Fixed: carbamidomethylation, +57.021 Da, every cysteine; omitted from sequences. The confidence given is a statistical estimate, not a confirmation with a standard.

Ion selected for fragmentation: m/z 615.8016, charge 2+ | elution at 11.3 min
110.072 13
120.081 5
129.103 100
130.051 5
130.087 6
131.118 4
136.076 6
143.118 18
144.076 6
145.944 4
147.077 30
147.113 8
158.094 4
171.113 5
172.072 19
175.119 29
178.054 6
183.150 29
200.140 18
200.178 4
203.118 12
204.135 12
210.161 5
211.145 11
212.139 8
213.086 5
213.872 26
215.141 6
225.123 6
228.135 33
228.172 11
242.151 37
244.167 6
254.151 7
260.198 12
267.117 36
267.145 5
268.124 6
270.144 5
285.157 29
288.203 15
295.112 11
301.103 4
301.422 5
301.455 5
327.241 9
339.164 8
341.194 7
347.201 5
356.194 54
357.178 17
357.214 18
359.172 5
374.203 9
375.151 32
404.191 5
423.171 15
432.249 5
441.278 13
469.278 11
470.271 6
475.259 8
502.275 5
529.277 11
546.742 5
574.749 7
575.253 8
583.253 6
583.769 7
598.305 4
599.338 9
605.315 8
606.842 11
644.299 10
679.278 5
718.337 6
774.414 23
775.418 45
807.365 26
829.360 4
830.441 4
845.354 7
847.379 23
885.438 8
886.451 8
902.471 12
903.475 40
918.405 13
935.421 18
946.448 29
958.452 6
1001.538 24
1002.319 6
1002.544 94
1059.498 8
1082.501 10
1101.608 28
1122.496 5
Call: NGLVEENQEAK (very likely, 90%)
Modifications: none
Chemical formula: C50H83N15O21
Error: -0.1 ppm
Bonds covered: 5 of 10
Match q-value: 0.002
From protein: Rapunzel 2 (rpz2, B9VEN1)
Stretches of unproven order: N1-G2, E6-A10
Fragment annotation: 129.10 y1-H2O | 130.09 y1-NH3 | 144.08 a2 | 147.11 y1 | 172.07 b2 | 200.14 y2-H2O | 267.15 b3-H2O | 285.16 b3 | 718.34 y6 | 847.38 y7 | 946.45 y8

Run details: Sample source (organism): Danio rerio. Sample details: material: gastrointestinal tract. Enzyme used for proteolysis: trypsin. The measurements used Q Exactive HF as the mass spectrometer and HCD for fragmentation.